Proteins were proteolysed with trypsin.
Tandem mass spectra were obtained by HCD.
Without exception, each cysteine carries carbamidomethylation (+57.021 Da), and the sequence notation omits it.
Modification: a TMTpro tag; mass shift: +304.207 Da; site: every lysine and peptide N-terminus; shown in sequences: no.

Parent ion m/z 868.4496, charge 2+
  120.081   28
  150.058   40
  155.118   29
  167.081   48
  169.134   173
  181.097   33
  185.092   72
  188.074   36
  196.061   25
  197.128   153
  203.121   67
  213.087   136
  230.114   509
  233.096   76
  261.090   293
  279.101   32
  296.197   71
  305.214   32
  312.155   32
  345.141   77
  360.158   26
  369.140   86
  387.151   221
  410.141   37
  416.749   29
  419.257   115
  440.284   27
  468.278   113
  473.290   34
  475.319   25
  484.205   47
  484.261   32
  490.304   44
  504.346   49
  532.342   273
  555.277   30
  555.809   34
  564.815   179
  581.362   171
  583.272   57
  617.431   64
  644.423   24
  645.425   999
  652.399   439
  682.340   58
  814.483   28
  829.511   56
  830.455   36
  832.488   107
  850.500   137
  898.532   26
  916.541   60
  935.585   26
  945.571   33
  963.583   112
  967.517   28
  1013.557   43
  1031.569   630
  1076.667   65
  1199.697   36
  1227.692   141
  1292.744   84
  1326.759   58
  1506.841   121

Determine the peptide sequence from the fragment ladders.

Precursor at m/z 868.4496 and 2+, hence neutral mass 1734.885 Da.

y-ion ladder, read starting at the C-terminus, from H2O plus a proton (19.018):
y1 150.058: +131.040 = M
y2 279.101: +129.043 = E
y3 410.141: +131.040 = M
Last y ion to MH+: 1325.75 = residues left unassigned

b series from the N-terminal end, starting value H+ (1.007):
b1 419.257: +418.250 = N with the terminal +304.21
b2 532.342: +113.085 = L/I
b3 645.425: +113.083 = L/I
b5 829.511: +184.086 = a gap that fits P + S (order open)
b6 916.541: +87.030 = S
b7 1031.569: +115.028 = D
b9 1227.692: +196.123 = a gap that fits P + V (order open)
b10 1326.759: +99.067 = V
Step from the final b ion to the whole peptide (MH+ - H2O): 391.12 = residues left unassigned

These singly charged ions give only part of the sequence: NLL[184.086]SD[196.123]VMEM. Any L could be I.

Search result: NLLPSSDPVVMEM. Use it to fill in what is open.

Gap 184.086 -> PS (184.085)
Gap 196.123 -> PV (196.121)
Its calculated mass is 1734.886 Da, and the precursor gives 1734.885.

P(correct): 99%
Annotation:
ion	m/z
b_3+	645.425
b_7+	1031.569
y_2-H2O+	261.090
b_2+	532.342
int(PSSD)	387.151
int(PV-CO)	169.134
int(PV)	197.128
b_9+	1227.692
int(DP)	213.087
b_1+	419.257
int(PS)	185.092
int(PVV)	296.197
a_3+	617.431
b_6+	916.541
b_10+	1326.759
int(PSSDPV)	583.272
b_5+	829.511
a_2+	504.346
int(PS-H2O)	167.081
int(PSSDP)	484.205
b_7-H2O+	1013.557
y_1+	150.058
y_3+	410.141
a_9+	1199.697
intact tag	305.214
y_2+	279.101
int(DPV)	312.155
b_6-H2O+	898.532
int(VME)	360.158